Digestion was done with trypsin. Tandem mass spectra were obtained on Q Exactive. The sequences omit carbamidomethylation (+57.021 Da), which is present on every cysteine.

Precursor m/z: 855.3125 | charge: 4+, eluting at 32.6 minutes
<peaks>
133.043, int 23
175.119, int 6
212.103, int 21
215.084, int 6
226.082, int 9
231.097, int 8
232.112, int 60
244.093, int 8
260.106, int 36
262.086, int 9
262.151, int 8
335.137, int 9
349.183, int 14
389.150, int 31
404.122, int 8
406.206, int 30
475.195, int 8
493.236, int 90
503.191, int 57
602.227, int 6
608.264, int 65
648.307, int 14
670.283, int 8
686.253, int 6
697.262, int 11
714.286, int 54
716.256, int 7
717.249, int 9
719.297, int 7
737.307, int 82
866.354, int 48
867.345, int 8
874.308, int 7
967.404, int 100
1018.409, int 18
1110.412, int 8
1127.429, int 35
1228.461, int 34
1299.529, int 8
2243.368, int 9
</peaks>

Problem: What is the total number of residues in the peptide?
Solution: The peptide has 31 residues.

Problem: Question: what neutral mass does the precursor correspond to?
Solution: First m/z − 1.00728, then × 4: 3417.221 Da.

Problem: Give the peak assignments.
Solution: [(175.119, "y1"), (262.151, "y2"), (349.183, "y3"), (406.206, "y4"), (493.236, "y5"), (608.264, "y6"), (737.307, "y7"), (866.354, "y8"), (967.404, "y9"), (1127.429, "y10"), (260.106, "b2"), (389.150, "b3"), (503.191, "b4"), (719.297, "y7-18"), (475.195, "y9-18^2"), (697.262, "b6-18"), (133.043, "a1"), (232.112, "a2"), (212.103, "int. NP"), (226.082, "int. EN-18"), (231.097, "int. TE"), (244.093, "int. EN"), (262.086, "int. TC"), (404.122, "int. CNE"), (602.227, "int. PTCNE")]

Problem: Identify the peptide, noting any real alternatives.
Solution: CVENPDPTCNENNGGCDADATCTEEDSGSSR
Certainty: firm